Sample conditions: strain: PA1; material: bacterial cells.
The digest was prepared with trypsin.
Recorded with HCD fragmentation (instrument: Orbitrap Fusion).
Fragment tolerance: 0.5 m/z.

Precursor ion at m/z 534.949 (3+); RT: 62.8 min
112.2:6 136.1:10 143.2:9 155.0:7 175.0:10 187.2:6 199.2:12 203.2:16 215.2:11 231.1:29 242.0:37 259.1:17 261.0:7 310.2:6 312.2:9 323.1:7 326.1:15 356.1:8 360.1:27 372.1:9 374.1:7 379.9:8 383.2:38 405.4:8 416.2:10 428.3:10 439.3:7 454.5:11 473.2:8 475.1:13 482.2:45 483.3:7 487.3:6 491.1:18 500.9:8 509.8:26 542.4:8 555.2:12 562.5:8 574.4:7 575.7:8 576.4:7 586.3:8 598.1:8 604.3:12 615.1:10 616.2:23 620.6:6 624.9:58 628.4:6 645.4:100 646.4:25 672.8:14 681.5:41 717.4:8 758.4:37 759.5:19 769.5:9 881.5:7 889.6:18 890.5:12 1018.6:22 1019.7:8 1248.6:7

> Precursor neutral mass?
Multiplying (m/z − 1.00728) by 3 gives a neutral mass of 1601.825 Da.

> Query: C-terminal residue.
Arginine, i.e. R.

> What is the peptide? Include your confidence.
AGIITEEMIYVAHR
Conf.: confident

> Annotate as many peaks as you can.
175.0 (y1), 312.2 (y2), 383.2 (y3), 482.2 (y4), 645.4 (y5), 323.1 (y5++), 758.4 (y6), 379.9 (y6++), 889.6 (y7), 1018.6 (y8), 509.8 (y8++), 574.4 (y9++), 1248.6 (y10), 624.9 (y10++), 681.5 (y11++), 500.9 (y8-H2O++), 242.0 (y4++ or b3), 136.1 (Imm-Y), 483.3 (y4 isotope), 759.5 (y6 isotope), 890.5 (y7 isotope), 1019.7 (y8 isotope)

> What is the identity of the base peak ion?
m/z: 645.4 | Ion: y5 | Description: the last 5 residues (YVAHR), charge 1+

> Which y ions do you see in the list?
y1, y2, y3, y4, y5, y6, y7, y8, y9, y10 and y11.

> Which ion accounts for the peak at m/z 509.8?
The m/z 509.8 peak is y8++, meaning the last 8 residues (EMIYVAHR), charge 2+.